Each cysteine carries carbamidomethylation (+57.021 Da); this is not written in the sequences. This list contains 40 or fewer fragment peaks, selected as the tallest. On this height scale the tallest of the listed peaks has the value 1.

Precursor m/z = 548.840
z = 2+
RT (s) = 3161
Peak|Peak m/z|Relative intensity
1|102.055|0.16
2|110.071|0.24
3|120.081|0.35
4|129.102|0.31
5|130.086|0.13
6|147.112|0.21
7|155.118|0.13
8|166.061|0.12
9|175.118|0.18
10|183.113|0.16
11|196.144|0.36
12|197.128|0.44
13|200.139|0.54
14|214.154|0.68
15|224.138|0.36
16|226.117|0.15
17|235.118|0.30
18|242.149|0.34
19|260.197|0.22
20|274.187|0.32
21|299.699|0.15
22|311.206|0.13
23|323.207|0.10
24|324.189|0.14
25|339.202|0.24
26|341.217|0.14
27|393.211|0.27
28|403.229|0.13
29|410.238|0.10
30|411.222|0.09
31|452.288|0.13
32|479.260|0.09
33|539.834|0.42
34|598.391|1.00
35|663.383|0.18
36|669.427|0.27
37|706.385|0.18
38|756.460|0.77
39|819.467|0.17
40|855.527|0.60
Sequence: QLVSAPGAILK
Certainty: almost certain, 99%
Mods: none
Protein match: Sperm-associated antigen 17 (SPAG17, Q6Q759)
Location: 1748-1758
Observed mass: 1095.665 Da
Order not shown by the fragments: Q1-L2, P6-I9
Matched peaks: y(1)-H2O (129.102); y(1)-NH3 (130.086); y(1) (147.112); a(2) (214.154); b(2)-H2O (224.138); int APG (226.117); b(2) (242.149); y(2) (260.197); y(6)++ (299.699); b(3)-H2O (323.207); b(3)-NH3 (324.189); int PGAI (339.202); b(3) (341.217); b(4)-H2O (410.238); b(4)-NH3 (411.222); int PGAIL (452.288); precursor-H2O++ (539.834); y(6) (598.391); y(7) (669.427); b(8)-H2O (706.385); y(8) (756.460); b(9)-H2O (819.467); y(9) (855.527)

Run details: This sample is of Homo sapiens origin. The protease here was trypsin. Precursor fragmentation: HCD.